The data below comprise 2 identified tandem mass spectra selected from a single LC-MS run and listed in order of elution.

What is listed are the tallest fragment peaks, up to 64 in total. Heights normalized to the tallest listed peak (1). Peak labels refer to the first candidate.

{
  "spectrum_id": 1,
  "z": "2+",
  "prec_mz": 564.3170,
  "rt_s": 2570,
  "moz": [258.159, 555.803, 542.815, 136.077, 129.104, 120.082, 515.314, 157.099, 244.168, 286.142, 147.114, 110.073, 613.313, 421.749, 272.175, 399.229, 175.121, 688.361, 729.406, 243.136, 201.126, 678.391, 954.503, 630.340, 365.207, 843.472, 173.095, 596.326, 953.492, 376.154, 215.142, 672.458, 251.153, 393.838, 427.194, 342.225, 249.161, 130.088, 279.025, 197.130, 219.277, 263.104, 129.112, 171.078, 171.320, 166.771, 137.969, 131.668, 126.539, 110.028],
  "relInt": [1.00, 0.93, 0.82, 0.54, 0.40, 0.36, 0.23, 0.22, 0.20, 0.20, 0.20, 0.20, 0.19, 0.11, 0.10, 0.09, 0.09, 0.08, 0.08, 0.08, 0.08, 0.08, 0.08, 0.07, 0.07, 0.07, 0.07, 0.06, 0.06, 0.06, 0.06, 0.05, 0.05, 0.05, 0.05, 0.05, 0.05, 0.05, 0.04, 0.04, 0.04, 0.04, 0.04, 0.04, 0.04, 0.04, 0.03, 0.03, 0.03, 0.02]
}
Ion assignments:
y1 +R 175.121
y2 +P 272.175
y4 +SR 515.314
y4^2 258.159
y5 +D 630.340
y6 +V 729.406
y6^2 365.207
y7^2 +L 421.749
b1 +[Carbamyl]-L 157.099
b2 +E 286.142
b3 +L 399.229
y8-NH3 954.503
a1 129.104
prec-NH3^2 555.803
EL-CO internal 215.142
EL internal 243.136
Best candidate: [Carbamyl]-LELVDSRPR (confidence 99%)
Order taken from the database: S6-R7

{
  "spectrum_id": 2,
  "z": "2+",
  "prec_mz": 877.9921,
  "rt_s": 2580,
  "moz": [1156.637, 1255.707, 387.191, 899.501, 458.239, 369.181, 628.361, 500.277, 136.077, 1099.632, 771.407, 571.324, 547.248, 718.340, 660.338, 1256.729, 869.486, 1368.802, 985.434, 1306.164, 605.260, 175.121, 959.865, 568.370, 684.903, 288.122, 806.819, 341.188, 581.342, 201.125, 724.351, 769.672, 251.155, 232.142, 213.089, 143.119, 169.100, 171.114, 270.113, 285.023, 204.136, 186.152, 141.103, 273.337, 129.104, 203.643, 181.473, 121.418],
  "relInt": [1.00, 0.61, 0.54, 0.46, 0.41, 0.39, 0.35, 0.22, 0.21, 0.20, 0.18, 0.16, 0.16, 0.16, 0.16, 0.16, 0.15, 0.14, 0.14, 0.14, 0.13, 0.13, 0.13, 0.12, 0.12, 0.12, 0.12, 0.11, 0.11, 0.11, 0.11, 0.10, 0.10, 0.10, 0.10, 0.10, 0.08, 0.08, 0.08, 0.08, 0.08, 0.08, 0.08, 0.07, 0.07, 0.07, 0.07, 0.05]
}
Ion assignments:
y1 +R 175.121
y2 +G 232.142
y4 +PE 458.239
y5 +L 571.324
y7 +AE 771.407
y8 +K 899.501
y10 +TV 1099.632
y11 +G 1156.637
y12 +V 1255.707
y12^2 628.361
y13 +I 1368.802
y13^2 684.903
b3 +ADT 288.122
b4 +V 387.191
b5 +I 500.277
b3-H2O 270.113
b4-H2O 369.181
b6-H2O 581.342
prec-NH3^2 869.486
TV internal 201.125
Best candidate: ADTVIVGTVKAELPEGR (confidence 99%)
Order taken from the database: A1-T3, T8-V9, A11-E12, P14-E15

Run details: The analysed material came from Homo sapiens. Peptides were generated by digestion with trypsin. Fragmentation was carried out by HCD.